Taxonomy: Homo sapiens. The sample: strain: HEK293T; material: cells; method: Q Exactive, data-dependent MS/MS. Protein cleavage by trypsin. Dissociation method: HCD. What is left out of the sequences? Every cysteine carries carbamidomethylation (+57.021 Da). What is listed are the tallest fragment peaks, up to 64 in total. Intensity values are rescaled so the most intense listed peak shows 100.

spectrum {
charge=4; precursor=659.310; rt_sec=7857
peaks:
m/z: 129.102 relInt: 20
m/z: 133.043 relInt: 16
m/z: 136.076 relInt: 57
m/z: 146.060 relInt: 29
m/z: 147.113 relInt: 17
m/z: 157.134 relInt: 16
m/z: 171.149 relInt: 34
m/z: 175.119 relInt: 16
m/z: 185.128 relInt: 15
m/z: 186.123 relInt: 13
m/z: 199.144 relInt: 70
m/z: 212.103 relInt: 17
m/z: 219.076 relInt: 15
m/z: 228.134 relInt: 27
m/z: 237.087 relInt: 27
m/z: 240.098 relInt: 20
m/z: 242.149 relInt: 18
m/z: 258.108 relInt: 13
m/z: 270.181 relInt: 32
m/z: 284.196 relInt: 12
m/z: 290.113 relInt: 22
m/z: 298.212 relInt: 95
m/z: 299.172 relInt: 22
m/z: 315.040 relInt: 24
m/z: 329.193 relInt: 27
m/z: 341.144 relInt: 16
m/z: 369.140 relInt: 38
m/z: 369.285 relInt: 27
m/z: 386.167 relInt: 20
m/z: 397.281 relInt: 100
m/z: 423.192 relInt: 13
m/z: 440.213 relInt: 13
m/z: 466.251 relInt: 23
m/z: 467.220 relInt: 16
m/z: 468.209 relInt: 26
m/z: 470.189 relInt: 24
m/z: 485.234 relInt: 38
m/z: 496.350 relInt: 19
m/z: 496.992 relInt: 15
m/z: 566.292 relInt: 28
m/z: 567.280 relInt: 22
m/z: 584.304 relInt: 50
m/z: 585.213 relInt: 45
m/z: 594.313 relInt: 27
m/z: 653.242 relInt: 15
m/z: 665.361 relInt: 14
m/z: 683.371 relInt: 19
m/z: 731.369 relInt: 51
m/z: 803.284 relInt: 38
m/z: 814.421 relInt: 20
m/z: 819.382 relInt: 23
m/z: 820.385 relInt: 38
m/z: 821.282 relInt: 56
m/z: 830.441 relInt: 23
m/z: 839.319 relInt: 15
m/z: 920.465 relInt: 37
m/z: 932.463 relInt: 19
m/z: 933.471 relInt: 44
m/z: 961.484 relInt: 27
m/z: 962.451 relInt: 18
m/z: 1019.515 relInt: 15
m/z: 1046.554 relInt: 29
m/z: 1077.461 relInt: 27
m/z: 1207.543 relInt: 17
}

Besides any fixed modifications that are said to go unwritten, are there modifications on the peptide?
No, none.

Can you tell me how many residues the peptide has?
Number of residues: 22.

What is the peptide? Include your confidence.
QEQVVVQQCSLQDMMVHQHGPR (high, 90%)

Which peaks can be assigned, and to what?
- 133.04: imm(C(cam))
- 175.12: y1+
- 240.10: b2-H2O+
- 258.11: b2+
- 298.21: int. VVV
- 329.19: y3+
- 369.14: b3-NH3+
- 386.17: b3+
- 466.25: y4+
- 467.22: b4-H2O+
- 468.21: b4-NH3+
- 485.23: b4+
- 566.29: b5-H2O+
- 567.28: b5-NH3+
- 584.30: b5+
- 594.31: y5+
- 665.36: b6-H2O+
- 683.37: b6+
- 731.37: y6+
- 830.44: y7+
- 961.48: y8+
- 1207.54: y10+